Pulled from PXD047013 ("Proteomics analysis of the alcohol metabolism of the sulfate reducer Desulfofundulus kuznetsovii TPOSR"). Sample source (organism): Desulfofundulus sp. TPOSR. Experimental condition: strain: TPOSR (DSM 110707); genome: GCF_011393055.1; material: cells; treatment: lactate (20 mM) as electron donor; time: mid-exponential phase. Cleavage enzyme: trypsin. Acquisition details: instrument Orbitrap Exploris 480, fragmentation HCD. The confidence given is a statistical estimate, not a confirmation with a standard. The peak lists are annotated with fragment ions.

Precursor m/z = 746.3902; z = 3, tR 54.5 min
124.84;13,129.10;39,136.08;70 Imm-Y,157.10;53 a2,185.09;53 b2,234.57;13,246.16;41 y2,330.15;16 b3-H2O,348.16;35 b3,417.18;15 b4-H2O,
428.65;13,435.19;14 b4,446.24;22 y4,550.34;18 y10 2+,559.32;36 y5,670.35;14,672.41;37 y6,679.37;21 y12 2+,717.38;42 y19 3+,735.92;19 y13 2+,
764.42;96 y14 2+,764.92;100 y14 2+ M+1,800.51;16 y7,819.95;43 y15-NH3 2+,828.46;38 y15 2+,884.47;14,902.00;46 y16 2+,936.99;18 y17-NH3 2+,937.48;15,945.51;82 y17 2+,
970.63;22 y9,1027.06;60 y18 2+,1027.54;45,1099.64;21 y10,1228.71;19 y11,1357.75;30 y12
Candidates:
1. SPYSFQGLEEEGLKLLAEAR | 99%
Modified residues: none; Chemical formula: C100H157N25O33; Monoisotopic mass: 2236.1376 Da; Precursor mass error: +5.0 ppm; Share of listed intensity explained: 87%; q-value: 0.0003; Cleavage: one end was not made by the enzyme; Order not shown by the fragments: G12-L13, A17-E18, A19-R20